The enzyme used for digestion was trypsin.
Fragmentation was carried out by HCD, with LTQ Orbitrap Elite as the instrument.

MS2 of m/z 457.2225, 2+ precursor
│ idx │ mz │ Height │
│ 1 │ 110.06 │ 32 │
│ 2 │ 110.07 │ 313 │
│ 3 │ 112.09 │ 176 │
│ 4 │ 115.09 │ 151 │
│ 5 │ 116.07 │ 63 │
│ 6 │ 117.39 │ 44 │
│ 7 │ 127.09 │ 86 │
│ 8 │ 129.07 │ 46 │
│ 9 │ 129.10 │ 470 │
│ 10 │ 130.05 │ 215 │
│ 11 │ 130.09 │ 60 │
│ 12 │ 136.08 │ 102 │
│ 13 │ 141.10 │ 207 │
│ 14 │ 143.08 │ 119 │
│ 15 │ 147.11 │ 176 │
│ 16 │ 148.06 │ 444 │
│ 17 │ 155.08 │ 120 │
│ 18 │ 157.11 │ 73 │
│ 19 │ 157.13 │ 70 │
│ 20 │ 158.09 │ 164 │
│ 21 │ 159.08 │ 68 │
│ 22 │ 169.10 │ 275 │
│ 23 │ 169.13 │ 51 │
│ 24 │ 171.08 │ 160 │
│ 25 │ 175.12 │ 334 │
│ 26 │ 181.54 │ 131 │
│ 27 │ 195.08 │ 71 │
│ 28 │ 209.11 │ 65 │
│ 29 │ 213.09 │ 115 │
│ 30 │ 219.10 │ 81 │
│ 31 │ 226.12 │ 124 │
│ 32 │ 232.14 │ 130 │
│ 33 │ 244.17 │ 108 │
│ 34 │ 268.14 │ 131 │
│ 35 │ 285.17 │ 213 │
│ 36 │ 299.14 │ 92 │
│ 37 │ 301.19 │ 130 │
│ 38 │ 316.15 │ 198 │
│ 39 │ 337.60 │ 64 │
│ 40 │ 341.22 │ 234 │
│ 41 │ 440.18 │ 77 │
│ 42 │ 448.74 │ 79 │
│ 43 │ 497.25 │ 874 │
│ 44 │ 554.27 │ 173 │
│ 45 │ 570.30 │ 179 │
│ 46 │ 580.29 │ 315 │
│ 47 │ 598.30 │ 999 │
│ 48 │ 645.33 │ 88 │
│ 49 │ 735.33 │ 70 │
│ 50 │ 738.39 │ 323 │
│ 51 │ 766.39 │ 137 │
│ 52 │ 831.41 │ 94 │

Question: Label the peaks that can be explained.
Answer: Imm-R-NH3 (112.09), y_1-H2O (130.05), y_1 (148.06), y_2 (219.10), b_2-NH3 (268.14), b_2 (285.17), y_3 (316.15), b_4 (497.25), a_5 (570.30), b_5-H2O (580.29), b_5 (598.30), a_7 (738.39), b_7 (766.39)

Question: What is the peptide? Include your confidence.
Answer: RQPDTPAE
Confidence: confident

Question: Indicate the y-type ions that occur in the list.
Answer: y1, y2 and y3.

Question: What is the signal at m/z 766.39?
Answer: m/z 766.39: b_7, the first 7 residues (RQPDTPA), charge 1+.

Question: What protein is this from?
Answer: Maleylacetoacetate isomerase (Gstz1, Q9WVL0), residues 206 to 213.

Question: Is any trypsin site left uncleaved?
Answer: 1, on the C-terminal side of R1.